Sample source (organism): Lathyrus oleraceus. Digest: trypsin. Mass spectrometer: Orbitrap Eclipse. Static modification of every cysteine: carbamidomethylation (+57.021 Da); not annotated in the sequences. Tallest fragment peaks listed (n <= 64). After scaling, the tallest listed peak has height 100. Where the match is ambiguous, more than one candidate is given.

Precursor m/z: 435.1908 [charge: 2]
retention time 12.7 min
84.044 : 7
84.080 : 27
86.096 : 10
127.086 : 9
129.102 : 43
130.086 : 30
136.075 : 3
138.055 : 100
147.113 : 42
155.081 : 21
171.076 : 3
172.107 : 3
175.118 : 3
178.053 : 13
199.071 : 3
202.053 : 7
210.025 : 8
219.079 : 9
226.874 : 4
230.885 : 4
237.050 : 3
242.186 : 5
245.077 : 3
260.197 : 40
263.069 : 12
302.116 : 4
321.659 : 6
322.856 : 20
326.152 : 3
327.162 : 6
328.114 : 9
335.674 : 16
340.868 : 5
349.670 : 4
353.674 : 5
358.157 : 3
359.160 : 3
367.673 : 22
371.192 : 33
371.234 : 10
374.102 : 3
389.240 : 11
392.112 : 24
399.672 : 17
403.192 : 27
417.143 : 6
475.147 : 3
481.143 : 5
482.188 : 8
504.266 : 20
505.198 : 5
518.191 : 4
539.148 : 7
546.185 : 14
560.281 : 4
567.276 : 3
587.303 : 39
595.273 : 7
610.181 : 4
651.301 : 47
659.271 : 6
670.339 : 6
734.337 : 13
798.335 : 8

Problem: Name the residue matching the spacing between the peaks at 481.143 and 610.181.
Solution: The match is glutamate (E): gap 129.038, residue mass 129.043.

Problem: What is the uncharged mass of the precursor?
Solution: Neutral mass: 868.367 Da; formula: (m/z − 1.00728) × 2.

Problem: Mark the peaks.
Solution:
84.044	immonium E-18
84.080	immonium K-17
86.096	immonium L/I
129.102	y1-18
130.086	y1-17
147.113	y1
155.081	b2-64
219.079	b2
242.186	y2-18
260.197	y2
302.116	b3-64
326.152	y5^2
367.673	y6-64^2
374.102	int(M[+15.9949]DE-18)
389.240	y3
392.112	int(M[+15.9949]DE)
399.672	y6^2
403.192	p-64^2
417.143	b4-64
481.143	b4
504.266	y4
505.198	int(M[+15.9949]DEL)
539.148	int(M[+15.9949]M[+15.9949]DE)
546.185	b5-64
587.303	y5-64
610.181	b5
651.301	y5
659.271	b6-64
734.337	y6-64
798.335	y6

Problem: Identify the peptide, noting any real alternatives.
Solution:
1) AM[+15.9949]M[+15.9949]DELK, probability 99%

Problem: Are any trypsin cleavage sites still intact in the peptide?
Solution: No missed sites.

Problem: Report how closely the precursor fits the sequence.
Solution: The mass error is 0.0 ppm, as the calculated m/z is 435.1908.